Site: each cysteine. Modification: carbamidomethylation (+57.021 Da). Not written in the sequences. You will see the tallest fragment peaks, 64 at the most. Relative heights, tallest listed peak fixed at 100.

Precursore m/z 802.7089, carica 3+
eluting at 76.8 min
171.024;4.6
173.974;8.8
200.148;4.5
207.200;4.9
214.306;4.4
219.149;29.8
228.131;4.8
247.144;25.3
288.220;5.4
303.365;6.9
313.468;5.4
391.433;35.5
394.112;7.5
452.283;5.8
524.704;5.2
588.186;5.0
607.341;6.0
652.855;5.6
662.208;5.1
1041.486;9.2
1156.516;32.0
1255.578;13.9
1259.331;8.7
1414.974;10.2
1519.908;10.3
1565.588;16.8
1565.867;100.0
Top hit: VFLSNTNDM(ox)LVDDGDFFEIAK
Conf.: 90%
Mods: oxidation on M9
Bonds covered: 5 of 20
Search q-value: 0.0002
Source protein: dihydropyrimidinase (G4VES1)
Position in protein: 172-192
Species: Schistosoma mansoni
Peak annotations: 219.149 a(2) | 247.144 b(2) | 607.341 y(5) | 1041.486 y(9) | 1156.516 y(10) | 1255.578 y(11)

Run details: The sample derives from Schistosoma mansoni. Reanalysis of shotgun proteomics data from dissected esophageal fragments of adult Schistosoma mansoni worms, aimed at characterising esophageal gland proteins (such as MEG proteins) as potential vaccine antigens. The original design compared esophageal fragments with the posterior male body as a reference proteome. Sample details: material: esophageal fragment of adult worm; time: adult, 45 days after mouse infection. The peptides result from digestion with trypsin. Instrument: Q Exactive HF.